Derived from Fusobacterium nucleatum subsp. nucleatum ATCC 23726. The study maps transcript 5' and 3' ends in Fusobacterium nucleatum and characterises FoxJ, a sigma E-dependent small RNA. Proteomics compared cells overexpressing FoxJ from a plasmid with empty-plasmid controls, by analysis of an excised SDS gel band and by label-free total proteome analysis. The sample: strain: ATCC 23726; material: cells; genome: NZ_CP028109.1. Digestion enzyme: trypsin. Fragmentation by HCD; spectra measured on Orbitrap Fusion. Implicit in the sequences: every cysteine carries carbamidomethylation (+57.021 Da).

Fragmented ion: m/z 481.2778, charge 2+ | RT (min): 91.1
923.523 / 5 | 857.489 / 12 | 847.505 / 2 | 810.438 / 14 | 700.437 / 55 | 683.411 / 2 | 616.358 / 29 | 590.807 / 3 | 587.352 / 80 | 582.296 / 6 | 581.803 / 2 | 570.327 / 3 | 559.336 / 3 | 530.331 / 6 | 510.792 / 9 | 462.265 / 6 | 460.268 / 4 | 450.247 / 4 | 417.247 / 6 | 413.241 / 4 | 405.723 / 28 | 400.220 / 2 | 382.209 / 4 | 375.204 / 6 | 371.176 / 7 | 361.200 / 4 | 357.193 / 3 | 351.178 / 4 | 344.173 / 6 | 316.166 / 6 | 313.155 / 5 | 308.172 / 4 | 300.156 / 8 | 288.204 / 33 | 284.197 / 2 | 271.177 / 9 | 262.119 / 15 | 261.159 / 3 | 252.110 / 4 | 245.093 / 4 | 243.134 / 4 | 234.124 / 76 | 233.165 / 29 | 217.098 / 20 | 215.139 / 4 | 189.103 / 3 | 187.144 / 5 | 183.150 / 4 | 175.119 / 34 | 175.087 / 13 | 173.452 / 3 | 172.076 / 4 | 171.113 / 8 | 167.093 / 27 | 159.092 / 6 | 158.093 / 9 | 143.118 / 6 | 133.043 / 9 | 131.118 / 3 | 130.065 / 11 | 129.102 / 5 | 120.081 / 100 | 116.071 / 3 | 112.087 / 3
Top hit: NFIGLELR
Chance of being right: 99%
PTMs: none; Chemical formula: C44H72N12O12; Calculated monoisotopic mass: 960.5393 Da; Intensity explained: 65%; Bond coverage: 7 of 7; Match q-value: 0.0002; Protein match: Bifunctional glycosyltransferase/methyltransferase (trmB, Q8R6G8); Residues: 490-497; Taxon: Fusobacterium nucleatum; Precursor neutral mass: 960.541 Da; Stretches of unproven order: none
Peak assignments:
F immonium: 120.081
y5: 587.352
a2: 234.124
y6: 700.437
y1: 175.119
y2: 288.204
internal FI-CO: 233.165
b2: 262.119
y1-NH3: 158.093
y2-NH3: 271.177
internal GLE: 300.156
internal IG: 171.113
b3: 375.204
y4: 530.331
y3: 417.247
internal IG-CO: 143.118
internal IGLE: 413.241
b2-NH3: 245.093
internal LE: 243.134
internal LE-CO: 215.139
y5-NH3: 570.327
b3-H2O: 357.193
internal FI: 261.159
R-NH3 immonium: 112.087
y6-NH3: 683.411
y7: 847.505
internal IGL: 284.197
y3-NH3: 400.220